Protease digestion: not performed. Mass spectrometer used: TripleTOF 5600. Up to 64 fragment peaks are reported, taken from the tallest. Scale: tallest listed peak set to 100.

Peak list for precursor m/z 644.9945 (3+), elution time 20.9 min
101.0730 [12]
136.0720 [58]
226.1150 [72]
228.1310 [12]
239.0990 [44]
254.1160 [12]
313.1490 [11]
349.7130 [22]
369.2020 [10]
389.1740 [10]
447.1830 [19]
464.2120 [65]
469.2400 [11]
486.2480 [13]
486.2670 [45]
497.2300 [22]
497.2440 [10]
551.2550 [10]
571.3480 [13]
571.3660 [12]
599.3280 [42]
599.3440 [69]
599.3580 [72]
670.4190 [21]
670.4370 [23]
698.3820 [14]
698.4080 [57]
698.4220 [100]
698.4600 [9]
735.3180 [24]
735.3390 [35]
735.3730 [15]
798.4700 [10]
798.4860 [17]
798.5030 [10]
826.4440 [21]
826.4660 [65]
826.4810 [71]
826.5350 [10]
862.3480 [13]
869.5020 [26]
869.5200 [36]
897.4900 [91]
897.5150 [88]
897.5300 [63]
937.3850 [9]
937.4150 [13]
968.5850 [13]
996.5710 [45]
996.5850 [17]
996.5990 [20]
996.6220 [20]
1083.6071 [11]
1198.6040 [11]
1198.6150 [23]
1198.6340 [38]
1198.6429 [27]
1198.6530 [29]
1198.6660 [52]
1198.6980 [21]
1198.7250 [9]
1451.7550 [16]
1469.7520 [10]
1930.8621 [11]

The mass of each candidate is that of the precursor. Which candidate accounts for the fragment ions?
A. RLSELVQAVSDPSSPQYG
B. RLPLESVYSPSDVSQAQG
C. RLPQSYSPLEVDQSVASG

Best fit: A

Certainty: near certain, 99%
Peak identities:
- y2, 239.0990
- y4, 464.2120
- y5, 551.2550
- y7, 735.3390
- y9, 937.3850
- b4, 486.2670
- b5, 599.3580
- b6, 698.4220
- b6^2, 349.7130
- b7, 826.4810
- b8, 897.5150
- b9, 996.5850
- b10, 1083.6071
- b11, 1198.6429
- b14, 1469.7520
- b14^2, 735.3730
- y4-NH3, 447.1830
- b4-NH3, 469.2400
- b14-H2O, 1451.7550
- a5, 571.3480
- a6, 670.4190
- a7, 798.4860
- a8, 869.5200
- a9, 968.5850
- internal SPQ, 313.1490
- internal PSSPQ, 497.2300
- immonium Q, 101.0730